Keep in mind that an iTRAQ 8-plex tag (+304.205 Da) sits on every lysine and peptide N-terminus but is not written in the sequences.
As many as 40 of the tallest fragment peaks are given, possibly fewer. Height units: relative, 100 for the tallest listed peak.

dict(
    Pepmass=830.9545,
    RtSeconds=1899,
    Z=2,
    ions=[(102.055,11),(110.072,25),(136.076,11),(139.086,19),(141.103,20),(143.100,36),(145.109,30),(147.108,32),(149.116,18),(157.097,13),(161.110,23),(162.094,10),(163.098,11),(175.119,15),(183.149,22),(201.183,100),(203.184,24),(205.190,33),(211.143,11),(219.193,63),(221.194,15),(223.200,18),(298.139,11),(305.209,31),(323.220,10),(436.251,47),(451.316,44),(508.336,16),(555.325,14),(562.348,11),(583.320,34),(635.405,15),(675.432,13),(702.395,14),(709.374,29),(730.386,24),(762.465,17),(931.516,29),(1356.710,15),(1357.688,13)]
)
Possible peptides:
1. MFFPYYGK - 0.99
Chemical formula: C68[13C]14H117N15[15N]2O17S | Theoretical neutral mass: 1659.8944 Da | Error: +0.0 ppm | Explained intensity: 28% | Bonds covered: 5 of 7 | Taxon: Acanthochromis polyacanthus | Residues whose order the peaks leave open: P4-Y6
Fragment assignments: y1 = 451.32 | y2 = 508.34 | y5 = 931.52 | b1 = 436.25 | b2 = 583.32 | b3 = 730.39 | a2 = 555.33 | a3 = 702.40 | Imm-Y = 136.08 | cleaved tag = 305.21

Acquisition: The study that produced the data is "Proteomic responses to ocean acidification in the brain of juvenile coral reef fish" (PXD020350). Sampled organism(s): Acanthochromis polyacanthus. Experimental condition: material: whole brain; time: juvenile, 5 weeks old; extract: protein, tryptic peptides, SCX fractionated; mixed channels: control and elevated CO2 (short-term, long-term, inter-generational) for sensitive and tolerant parental phenotypes. The peptides come from proteins digested with trypsin. MS used: Q Exactive HF.